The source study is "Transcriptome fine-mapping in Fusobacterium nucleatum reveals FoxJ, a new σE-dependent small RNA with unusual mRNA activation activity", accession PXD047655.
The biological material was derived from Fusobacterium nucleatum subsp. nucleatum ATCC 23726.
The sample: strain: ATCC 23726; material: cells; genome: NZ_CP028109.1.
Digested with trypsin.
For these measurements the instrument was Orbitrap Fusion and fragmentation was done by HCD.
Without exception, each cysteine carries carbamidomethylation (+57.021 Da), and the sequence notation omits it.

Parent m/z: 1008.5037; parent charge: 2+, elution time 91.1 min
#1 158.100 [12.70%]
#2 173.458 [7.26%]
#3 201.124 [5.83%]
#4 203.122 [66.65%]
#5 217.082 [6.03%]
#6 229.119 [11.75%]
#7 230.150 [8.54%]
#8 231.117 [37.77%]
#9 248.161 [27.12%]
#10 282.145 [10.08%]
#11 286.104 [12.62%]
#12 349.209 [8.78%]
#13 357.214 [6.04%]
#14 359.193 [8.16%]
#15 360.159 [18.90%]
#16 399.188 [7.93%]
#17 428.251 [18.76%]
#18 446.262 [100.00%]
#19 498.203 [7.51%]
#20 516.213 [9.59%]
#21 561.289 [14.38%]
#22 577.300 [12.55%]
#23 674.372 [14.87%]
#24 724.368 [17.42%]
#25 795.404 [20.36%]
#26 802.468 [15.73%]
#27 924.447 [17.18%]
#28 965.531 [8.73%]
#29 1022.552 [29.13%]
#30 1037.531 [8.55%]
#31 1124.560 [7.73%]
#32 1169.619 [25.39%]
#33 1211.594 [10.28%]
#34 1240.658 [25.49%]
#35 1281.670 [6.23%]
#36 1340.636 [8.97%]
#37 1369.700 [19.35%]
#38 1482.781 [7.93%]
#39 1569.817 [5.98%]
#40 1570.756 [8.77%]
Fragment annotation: {"201.124": "int. SL", "203.122": "a2", "217.082": "int. ES", "229.119": "int. VE", "230.150": "y2-H2O", "231.117": "b2", "248.161": "y2", "349.209": "y3", "357.214": "int. KLD", "360.159": "b3", "428.251": "y4-H2O", "446.262": "y4", "516.213": "b5-H2O", "561.289": "y5", "674.372": "y6", "802.468": "y7", "965.531": "y8", "1022.552": "y9", "1169.619": "y10", "1240.658": "y11", "1369.700": "y12", "1482.781": "y13", "1569.817": "y14", "1570.756": "b14"}
Best candidate: MVESSLEAFGYKLDPTTK
Certainty: confident
Other contenders: none
Mods: none
Elemental formula: C90H142N20O30S
Monoisotopic mass: 2014.9921 Da
Precursor error: +0.3 ppm
Intensity explained: 74%
Cleavages seen: 15 of 17
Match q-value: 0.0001
Protein match: Formate acetyltransferase (pflB, D5RDZ7)
Measured neutral mass: 2014.993 Da
Order taken from the database: M1-V2, T17-K18